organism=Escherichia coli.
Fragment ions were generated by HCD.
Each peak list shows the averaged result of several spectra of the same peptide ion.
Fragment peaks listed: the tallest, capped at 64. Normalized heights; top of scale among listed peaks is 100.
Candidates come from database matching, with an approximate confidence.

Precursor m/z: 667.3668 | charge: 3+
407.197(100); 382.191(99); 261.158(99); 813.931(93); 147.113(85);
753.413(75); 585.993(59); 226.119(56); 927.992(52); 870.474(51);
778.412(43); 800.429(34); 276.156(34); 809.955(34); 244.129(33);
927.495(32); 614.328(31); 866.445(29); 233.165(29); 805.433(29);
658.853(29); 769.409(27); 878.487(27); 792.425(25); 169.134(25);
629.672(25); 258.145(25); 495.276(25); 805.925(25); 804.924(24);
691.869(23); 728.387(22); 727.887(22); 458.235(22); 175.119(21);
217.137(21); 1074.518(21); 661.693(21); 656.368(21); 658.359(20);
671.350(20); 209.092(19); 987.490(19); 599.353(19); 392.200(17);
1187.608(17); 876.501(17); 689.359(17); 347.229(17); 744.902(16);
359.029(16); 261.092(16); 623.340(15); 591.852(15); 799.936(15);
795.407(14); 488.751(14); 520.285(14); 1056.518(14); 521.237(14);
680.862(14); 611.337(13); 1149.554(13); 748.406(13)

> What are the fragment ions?
147.113 = y1; 217.137 = a2; 244.129 = y2-NH3; 261.158 = y2; 382.191 = b3; 495.276 = b4; 585.993 = y15(3+); 591.852 = y11(2+); 629.672 = y16(3+); 656.368 = y12(2+); 661.693 = precursor-NH3(3+); 671.350 = b11(2+); 689.359 = b5; 727.887 = b12(2+); 728.387 = b12(2+)+i; 744.902 = y13-NH3(2+); 753.413 = y13(2+); 769.409 = b13-H2O(2+); 778.412 = b13(2+); 804.924 = b14-H2O(2+); 805.433 = b14-H2O(2+)+i; 805.925 = b14-H2O(2+)+2i; 809.955 = y14(2+); 813.931 = b14(2+); 870.474 = b15(2+); 878.487 = y15(2+); 927.495 = b16(2+); 927.992 = b16(2+)+i

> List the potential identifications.
LMHIH[Carbamidomethyl]ENRPGVLTALNK [very strong, 98%]